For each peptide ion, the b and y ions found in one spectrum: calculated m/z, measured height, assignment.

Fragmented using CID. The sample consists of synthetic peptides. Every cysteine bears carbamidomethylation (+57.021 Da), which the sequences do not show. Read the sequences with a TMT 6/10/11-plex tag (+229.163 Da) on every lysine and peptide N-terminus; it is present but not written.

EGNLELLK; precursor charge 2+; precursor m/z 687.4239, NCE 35
359.213 290 b1
376.276 839 y1
416.234 70 b2
489.360 589 y2
530.277 420 b3
602.444 839 y3
643.361 450 b4
731.486 519 y4
772.404 999 b5
844.570 280 y5
885.488 639 b6
958.613 130 y6
998.572 699 b7
1015.635 749 y7

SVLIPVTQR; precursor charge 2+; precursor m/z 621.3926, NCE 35
175.119 10 y1
303.178 20 y2
317.202 220 b1
404.225 30 y3
416.271 270 b2
529.355 719 b3
600.346 759 y5
642.439 999 b4
713.430 270 y6
739.492 40 b5
826.515 430 y7
838.560 230 b6
925.583 260 y8
939.608 70 b7
1067.666 90 b8

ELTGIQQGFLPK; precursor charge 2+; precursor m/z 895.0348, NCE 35
359.213 100 b1
376.276 110 y1
472.297 160 b2
473.328 999 y2
573.345 110 b3
586.413 190 y3
630.366 170 b4
715.932 90 y11(2+)
733.481 60 y4
743.450 270 b5
790.502 210 y5
871.509 210 b6
918.561 80 y6
999.567 180 b7
1046.620 160 y7
1056.589 90 b8
1159.704 40 y8
1203.657 340 b9
1216.725 130 y9
1316.741 749 b10
1317.773 460 y10
1413.794 10 b11
1430.857 60 y11

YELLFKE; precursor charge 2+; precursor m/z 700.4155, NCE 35
393.234 230 b1
504.302 20 y6(2+)
505.318 320 y2
522.276 629 b2
626.889 999 b6(2+)
635.360 589 b3
652.387 529 y3
748.444 430 b4
765.471 410 y4
878.555 480 y5
895.513 230 b5
1007.597 320 y6

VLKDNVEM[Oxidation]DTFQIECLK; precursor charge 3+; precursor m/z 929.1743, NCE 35
329.239 45 b1
376.276 454 y1
400.294 45 b3(2+)
442.323 91 b2
457.807 409 b4(2+)
489.360 136 y2
514.829 182 b5(2+)
564.363 182 b6(2+)
628.884 227 b7(2+)
649.390 454 y3
702.402 182 b8(2+)
759.916 318 b9(2+)
778.433 999 y4
799.581 91 b3
810.439 318 b10(2+)
829.902 182 y11(2+)
879.436 227 y12(2+)
883.974 545 b11(2+)
891.517 454 y5
914.608 227 b4
948.003 636 b12(2+)
993.971 91 y14(2+)
1004.545 454 b13(2+)
1019.576 227 y6
1028.651 91 b5
1069.066 91 b14(2+)
1127.719 227 b6
1149.082 182 b15(2+)
1166.644 182 y7
1205.624 227 b16(2+)
1229.142 136 y16(2+)
1267.692 363 y8
1382.719 91 y9
1871.908 136 y13

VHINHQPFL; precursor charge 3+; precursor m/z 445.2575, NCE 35
132.102 32 y1
233.652 16 b2(2+)
279.170 64 y2
329.239 32 b1
347.216 16 b4(2+)
376.223 145 y3
415.745 177 b5(2+)
434.737 48 y7(2+)
466.298 242 b2
479.775 628 b6(2+)
504.282 16 y4
528.301 97 b7(2+)
579.382 32 b3
601.835 999 b8(2+)
693.424 16 b4
755.383 16 y6

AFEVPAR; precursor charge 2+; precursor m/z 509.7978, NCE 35
175.119 140 y1
301.207 120 b1
343.209 80 y3
442.277 809 y4
448.276 110 b2
571.320 70 y5
577.318 999 b3
676.387 669 b4
718.388 220 y6
773.440 60 b5
844.477 290 b6

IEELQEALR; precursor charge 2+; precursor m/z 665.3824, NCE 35
288.203 40 y2
343.254 420 b1
359.240 709 y3
472.297 559 b2
488.283 90 y4
601.339 999 b3
616.341 150 y5
714.424 549 b4
729.425 849 y6
842.482 529 b5
858.468 519 y7
971.525 989 b6
987.511 939 y8
1042.562 799 b7
1155.646 589 b8

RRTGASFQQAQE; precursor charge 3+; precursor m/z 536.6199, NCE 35
276.119 40 y2
347.156 10 y3
429.759 40 b6(2+)
503.293 30 b7(2+)
567.323 230 b8(2+)
631.352 639 b9(2+)
666.870 999 b10(2+)
730.900 739 b11(2+)

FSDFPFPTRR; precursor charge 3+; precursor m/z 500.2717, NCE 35
265.164 10 y4(2+)
387.224 20 y6(2+)
460.759 999 y7(2+)
529.320 30 y4
579.298 410 b3
726.366 30 b4

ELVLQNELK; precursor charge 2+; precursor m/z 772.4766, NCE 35
359.213 280 b1
376.276 330 y1
472.297 420 b2
487.298 20 y6(2+)
489.360 240 y2
571.365 739 b3
618.402 250 y3
684.449 360 b4
732.445 340 y4
812.508 230 b5
860.504 240 y5
926.551 140 b6
973.588 999 y6
1055.593 210 b7
1072.656 260 y7
1168.677 180 b8
1185.740 200 y8

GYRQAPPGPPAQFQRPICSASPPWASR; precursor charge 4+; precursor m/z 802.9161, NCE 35
262.151 16 y2
303.682 156 b3(2+)
357.190 62 y6(2+)
367.711 140 b4(2+)
400.706 16 y7(2+)
403.230 265 b5(2+)
450.255 62 b2
451.756 281 b6(2+)
500.282 125 b7(2+)
519.267 47 y4
528.793 453 b8(2+)
538.272 16 y14(3+)
577.319 234 b9(2+)
587.295 62 y15(3+)
606.356 140 b3
616.320 140 y5
625.846 109 b10(2+)
627.674 578 b15(3+)
629.981 62 y16(3+)
653.660 140 y17(3+)
661.364 265 b11(2+)
664.824 94 y12(2+)
686.011 94 y18(3+)
697.720 62 b17(3+)
713.373 515 y6
718.362 765 y19(3+)
725.394 359 b12(2+)
734.415 203 b4
737.369 156 y20(3+)
742.875 156 y13(2+)
751.063 219 b18(3+)
769.720 172 y21(3+)
780.074 546 b19(3+)
803.753 16 b20(3+)
805.452 125 b5
806.904 47 y14(2+)
825.750 78 y23(3+)
832.764 999 b21(3+)
862.957 281 b14(2+)
865.115 140 b22(3+)
868.436 62 y24(3+)
871.442 297 y8
880.438 187 y15(2+)
897.466 109 b23(3+)
902.505 437 b6
920.470 172 y25(3+)
941.008 156 b15(2+)
944.468 297 y16(2+)
958.474 219 y9
959.492 265 b24(3+)
974.824 94 y26(3+)
979.986 187 y17(2+)
983.171 343 b25(3+)
989.534 47 b16(2+)
999.557 62 b7
1012.182 453 b26(3+)
1028.513 905 y18(2+)
1056.579 234 b8
1077.039 593 y19(2+)
1105.550 468 y20(2+)
1118.505 140 y10
1126.091 234 b18(2+)
1154.076 780 y21(2+)
1169.607 62 b19(2+)
1202.603 578 y22(2+)
1205.126 78 b20(2+)
1231.589 31 y11
1238.121 47 y23(2+)
1248.642 234 b21(2+)
1250.684 31 b10
1302.150 47 y24(2+)
1328.642 406 y12
1449.780 62 b12
1596.848 31 b13

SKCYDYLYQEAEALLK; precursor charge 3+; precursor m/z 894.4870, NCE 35
376.276 310 y1
489.360 470 y2
499.281 20 b4(2+)
556.794 529 b5(2+)
602.444 370 y3
638.326 140 b6(2+)
647.366 10 y9(2+)
673.481 380 y4
674.460 100 b2
694.868 450 b7(2+)
776.400 400 b8(2+)
785.440 40 y11(2+)
802.524 280 y5
840.429 400 b9(2+)
842.953 20 y12(2+)
873.561 310 y6
904.950 250 b10(2+)
940.469 380 b11(2+)
997.554 20 b4
1002.603 180 y7
1004.990 999 b12(2+)
1040.509 769 b13(2+)
1097.051 639 b14(2+)
1112.581 100 b5
1130.662 130 y8
1153.593 260 b15(2+)
1275.644 50 b6
1293.725 90 y9
1388.728 100 b7
1406.809 20 y10
1551.792 80 b8
1569.873 90 y11
1679.850 10 b9

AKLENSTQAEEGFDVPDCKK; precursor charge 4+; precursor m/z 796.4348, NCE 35
301.207 32 b1
329.736 32 b2(2+)
376.276 226 y1
386.278 64 b3(2+)
447.286 999 y3(2+)
450.800 161 b4(2+)
489.607 64 y8(3+)
504.799 129 y4(2+)
507.821 161 b5(2+)
551.337 97 b6(2+)
553.326 644 y5(2+)
594.643 64 y11(3+)
601.861 161 b7(2+)
602.860 999 y6(2+)
658.465 97 b2
660.373 161 y7(2+)
661.008 97 y13(3+)
665.890 709 b8(2+)
694.691 32 y14(3+)
701.409 548 b9(2+)
723.701 64 y15(3+)
733.908 226 y8(2+)
761.716 97 y16(3+)
762.418 612 y9(2+)
765.930 644 b10(2+)
771.549 161 b3
826.940 226 y10(2+)
830.451 548 b11(2+)
858.962 226 b12(2+)
891.461 161 y11(2+)
893.564 97 y3
900.592 129 b4
926.979 226 y12(2+)
932.496 129 b13(2+)
936.488 129 b19(3+)
961.511 64 y19(3+)
990.010 806 b14(2+)
991.009 902 y13(2+)
1008.591 32 y4
1014.635 97 b5
1039.544 322 b15(2+)
1041.532 97 y14(2+)
1101.667 64 b6
1105.644 387 y5
1142.070 32 y16(2+)
1145.584 322 b17(2+)
1202.714 64 b7
1204.712 32 y6
1225.599 32 b18(2+)
1330.773 32 b8